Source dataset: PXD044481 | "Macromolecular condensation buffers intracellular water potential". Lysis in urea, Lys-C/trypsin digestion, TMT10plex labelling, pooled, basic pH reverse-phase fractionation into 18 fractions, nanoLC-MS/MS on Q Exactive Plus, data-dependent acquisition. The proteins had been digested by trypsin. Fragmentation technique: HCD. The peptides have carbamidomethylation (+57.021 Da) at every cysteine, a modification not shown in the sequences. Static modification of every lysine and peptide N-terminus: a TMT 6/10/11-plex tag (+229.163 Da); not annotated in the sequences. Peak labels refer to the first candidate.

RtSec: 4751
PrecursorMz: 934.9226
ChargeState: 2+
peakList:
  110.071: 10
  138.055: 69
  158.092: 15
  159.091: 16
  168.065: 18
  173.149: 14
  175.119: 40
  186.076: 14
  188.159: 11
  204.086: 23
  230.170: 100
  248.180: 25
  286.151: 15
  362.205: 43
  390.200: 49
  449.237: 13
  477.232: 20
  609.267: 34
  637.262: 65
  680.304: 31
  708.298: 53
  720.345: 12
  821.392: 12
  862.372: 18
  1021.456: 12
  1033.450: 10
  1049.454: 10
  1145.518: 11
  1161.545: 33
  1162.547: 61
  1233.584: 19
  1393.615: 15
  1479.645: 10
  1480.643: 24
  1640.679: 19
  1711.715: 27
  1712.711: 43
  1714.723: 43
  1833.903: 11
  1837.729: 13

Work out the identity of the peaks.
mz,ion
158.092,y1-NH3
159.091,imm(W)
175.119,y1
230.170,intact tag
286.151,y2-NH3
362.205,a1
390.200,b1
449.237,a2
477.232,b2
609.267,a3
637.262,b3
680.304,a4
708.298,b4
720.345,y6
821.392,y7
862.372,b6
1161.545,y10
1479.645,y13

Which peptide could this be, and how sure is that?
1) CSCAPGWTGLSCQR, probability 99%

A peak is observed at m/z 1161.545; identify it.
m/z 1161.545, ion y10, the last 10 residues (PGWTGLSCQR), charge 1+.

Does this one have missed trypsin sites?
Zero.

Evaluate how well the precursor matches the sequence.
theoretical_mz=934.9238; error=-1.3 ppm.